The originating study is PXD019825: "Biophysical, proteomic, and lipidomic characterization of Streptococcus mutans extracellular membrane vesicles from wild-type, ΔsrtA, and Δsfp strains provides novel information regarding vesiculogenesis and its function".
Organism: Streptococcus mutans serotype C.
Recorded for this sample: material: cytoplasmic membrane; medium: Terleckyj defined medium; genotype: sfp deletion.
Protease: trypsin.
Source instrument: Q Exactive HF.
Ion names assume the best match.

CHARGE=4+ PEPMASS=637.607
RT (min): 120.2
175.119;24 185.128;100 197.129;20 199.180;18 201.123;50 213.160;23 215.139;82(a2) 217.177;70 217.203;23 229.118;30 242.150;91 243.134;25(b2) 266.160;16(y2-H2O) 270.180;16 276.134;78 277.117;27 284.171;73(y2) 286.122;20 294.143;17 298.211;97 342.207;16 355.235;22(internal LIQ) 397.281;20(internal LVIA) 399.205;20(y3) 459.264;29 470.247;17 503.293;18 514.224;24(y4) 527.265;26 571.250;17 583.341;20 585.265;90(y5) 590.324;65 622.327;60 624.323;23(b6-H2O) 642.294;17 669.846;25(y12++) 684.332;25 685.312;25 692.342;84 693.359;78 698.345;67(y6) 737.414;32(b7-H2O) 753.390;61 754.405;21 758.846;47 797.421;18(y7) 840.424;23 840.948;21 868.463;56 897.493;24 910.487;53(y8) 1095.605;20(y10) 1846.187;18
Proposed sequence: ELIQASLLDLIDQGKLVIADDHK, 0.90
Modified residues: none
Matched intensity: 29%
Cleavages seen: 10 of 22
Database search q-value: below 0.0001
Source protein: DUF2207 domain-containing protein (IGS65_006605, A0AAX1K1E8)
Protein positions: 329-351
Protein's organism: Streptococcus mutans
Stretches of unproven order: E1-L2, I3-I11, D12-Q13, G14-K15, H22-K23